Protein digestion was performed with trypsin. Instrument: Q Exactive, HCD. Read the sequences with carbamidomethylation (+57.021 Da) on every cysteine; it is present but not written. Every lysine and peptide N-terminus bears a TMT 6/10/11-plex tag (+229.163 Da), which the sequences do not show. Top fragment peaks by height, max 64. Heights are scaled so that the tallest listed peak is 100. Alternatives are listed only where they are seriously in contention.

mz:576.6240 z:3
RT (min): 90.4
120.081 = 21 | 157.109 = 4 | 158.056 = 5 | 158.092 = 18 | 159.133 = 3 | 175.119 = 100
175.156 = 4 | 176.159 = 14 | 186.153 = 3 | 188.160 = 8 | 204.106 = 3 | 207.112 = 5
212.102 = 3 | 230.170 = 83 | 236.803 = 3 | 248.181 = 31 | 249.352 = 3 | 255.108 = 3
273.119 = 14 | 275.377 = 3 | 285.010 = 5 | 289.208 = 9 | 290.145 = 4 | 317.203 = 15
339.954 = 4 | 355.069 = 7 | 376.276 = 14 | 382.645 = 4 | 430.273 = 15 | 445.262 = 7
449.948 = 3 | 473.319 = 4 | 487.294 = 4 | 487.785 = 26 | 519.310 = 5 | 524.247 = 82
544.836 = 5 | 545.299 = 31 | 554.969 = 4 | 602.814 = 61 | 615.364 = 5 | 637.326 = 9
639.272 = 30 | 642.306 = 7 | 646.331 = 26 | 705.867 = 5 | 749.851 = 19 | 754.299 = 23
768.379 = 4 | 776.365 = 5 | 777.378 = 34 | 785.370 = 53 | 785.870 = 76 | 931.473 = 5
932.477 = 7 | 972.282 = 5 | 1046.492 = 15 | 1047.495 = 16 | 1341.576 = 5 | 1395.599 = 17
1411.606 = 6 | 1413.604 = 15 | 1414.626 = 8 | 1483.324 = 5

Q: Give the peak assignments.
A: y1 +R 175.119, y2 +D 290.145, y4 +SF 524.247, y5 +D 639.272, y6 +D 754.299, y9++ +GKD 642.306, b1 +S 317.203, b2 +Q 445.262, b4++ +GK 430.273, b5++ +D 487.785, b6++ +D 545.299, b7++ +D 602.814, b8++ +S 646.331, b10++ +FD 777.378, y1-H2O 157.109, y1-NH3 158.092, y2-NH3 273.119, b8-H2O++ 637.326, b10-H2O++ 768.379, a1 289.208, F immonium 120.081, intact tag 230.170

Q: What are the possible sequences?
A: SQGKDDDSFDR (high, 99%)

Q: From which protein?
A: Melanophilin (MLPH, Q9BV36), residues 557 to 567.

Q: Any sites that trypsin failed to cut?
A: n = 1; after K4.

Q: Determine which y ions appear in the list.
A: y1, y2, y4, y5, y6 and y9.